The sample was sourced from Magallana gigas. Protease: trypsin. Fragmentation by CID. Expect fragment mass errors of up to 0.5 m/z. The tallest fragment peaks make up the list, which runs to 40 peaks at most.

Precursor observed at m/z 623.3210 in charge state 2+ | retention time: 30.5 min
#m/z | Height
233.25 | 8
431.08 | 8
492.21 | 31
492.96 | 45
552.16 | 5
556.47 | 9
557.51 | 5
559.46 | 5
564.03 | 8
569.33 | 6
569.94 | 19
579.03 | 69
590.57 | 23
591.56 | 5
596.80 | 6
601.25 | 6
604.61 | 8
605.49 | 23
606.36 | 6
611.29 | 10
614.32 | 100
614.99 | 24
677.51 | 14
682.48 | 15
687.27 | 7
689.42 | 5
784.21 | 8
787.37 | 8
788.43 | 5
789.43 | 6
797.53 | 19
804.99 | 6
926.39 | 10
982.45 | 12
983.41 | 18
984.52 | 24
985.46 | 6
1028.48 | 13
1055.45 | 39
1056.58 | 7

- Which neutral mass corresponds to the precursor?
  Taking the proton mass 1.00728 off the m/z and then multiplying by 2 gives 1244.627 Da.

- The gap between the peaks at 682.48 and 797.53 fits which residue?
  Here the gap is 115.05, a match for aspartate (D) with its residue mass of 115.03.

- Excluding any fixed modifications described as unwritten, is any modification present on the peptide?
  Modifications to report: none.

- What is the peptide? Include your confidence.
  AKLQQLDEETA
Confidence: confident, 99%
Other possibilities: none

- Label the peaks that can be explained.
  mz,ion
564.03,y5+
677.51,y6+
569.33,b5+
682.48,b6+
797.53,b7+
926.39,b8+
1055.45,b9+
431.08,y4-H2O+
787.37,y7-H2O+
1028.48,y9-H2O+
552.16,b5-NH3+
579.03,b10++ or y10-H2O++
614.32,precursor-H2O++
1056.58,b9+ M+1